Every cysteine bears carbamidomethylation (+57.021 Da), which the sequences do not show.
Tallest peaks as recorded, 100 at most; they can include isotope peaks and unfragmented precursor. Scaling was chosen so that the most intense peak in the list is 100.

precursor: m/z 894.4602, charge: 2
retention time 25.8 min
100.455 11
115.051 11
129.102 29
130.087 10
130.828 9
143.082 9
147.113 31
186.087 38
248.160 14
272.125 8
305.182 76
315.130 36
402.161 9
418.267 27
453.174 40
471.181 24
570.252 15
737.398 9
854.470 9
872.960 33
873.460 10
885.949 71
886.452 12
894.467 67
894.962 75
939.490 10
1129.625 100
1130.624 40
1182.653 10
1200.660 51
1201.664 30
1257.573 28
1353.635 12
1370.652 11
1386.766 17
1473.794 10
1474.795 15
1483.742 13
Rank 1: (+43.01)-AAESSVAPSREELLGTK
Certainty: probable
Mods: carbamylation on the N-terminus
Formula: C74H126N22O29
Mass error: -0.1 ppm
Matched intensity: 86%
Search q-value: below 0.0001
From protein: Small ribosomal subunit protein mS35 (Mrps35, Q8BJZ4)
Position in protein: 268-284
Species: Mus musculus
Neutral mass: 1786.906 Da
Stretches of unproven order: S5-V6, P8-E12
Matched peaks: b1 = 115.051, y1-H2O = 129.102, y1-NH3 = 130.087, y1 = 147.113, b2 = 186.087, y2 = 248.160, y3 = 305.182, b3 = 315.130, b4 = 402.161, y4 = 418.267, b5-H2O = 471.181, b6-H2O = 570.252, y14^2 = 737.398, prec-NH3^2 = 885.949, prec-NH3^2 M+1 = 886.452, prec^2 = 894.467, prec^2 M+1 = 894.962, y10 = 1129.625, y10 M+1 = 1130.624, y11-H2O = 1182.653, y11 = 1200.660, y11 M+1 = 1201.664, b12 = 1257.573, b13-NH3 = 1353.635, b13 = 1370.652, y13 = 1386.766, y14 = 1473.794, y14 M+1 = 1474.795, b14 = 1483.742

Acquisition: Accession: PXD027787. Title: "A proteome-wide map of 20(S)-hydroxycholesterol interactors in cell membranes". The sample comes from Mus musculus. The protease used was trypsin. Tandem mass spectra were obtained by HCD.